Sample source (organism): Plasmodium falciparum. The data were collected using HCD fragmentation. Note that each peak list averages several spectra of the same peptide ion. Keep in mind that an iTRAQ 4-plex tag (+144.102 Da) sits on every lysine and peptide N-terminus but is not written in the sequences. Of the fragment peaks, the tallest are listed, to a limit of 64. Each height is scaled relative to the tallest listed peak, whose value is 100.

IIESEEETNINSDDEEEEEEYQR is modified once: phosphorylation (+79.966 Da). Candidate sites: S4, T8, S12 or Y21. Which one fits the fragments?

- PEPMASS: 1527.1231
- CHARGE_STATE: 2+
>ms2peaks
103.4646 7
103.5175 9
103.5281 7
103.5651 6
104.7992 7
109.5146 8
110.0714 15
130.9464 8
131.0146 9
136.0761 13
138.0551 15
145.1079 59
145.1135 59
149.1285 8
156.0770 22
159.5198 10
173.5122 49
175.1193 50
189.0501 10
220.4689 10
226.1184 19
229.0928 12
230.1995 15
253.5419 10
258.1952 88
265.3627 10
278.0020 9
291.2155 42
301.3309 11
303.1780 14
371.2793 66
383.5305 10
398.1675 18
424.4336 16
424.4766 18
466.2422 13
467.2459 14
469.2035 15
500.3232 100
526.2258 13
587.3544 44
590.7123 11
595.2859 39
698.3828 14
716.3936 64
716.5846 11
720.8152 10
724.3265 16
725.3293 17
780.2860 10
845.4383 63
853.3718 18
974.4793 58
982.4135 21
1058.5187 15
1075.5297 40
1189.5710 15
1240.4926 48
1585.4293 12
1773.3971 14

The location is S12: IIESEEETNINS(+79.97)DDEEEEEEYQR. b8 at 1075.5297 and b9 at 1189.5710 can be matched with the modification on S12, but not with it on T8. A fit to b5 at 716.3936, b6 at 845.4383 and b7 at 974.4793 is obtained with S12 and not with S4. Fits S12, not Y21: y4 at 595.2859, y7 at 982.4135 and y9 at 1240.4926.

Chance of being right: 0.99
Annotation:
Y immonium	136.0761
cleaved tag	145.1079
y1	175.1193
a1	230.1995
b1	258.1952
y2	303.1780
b2	371.2793
y3	466.2422
b3	500.3232
b4	587.3544
y4	595.2859
b5-H2O	698.3828
b5	716.3936
y5	724.3265
b6	845.4383
y6	853.3718
b7	974.4793
y7	982.4135
b8	1075.5297
b9	1189.5710
y9	1240.4926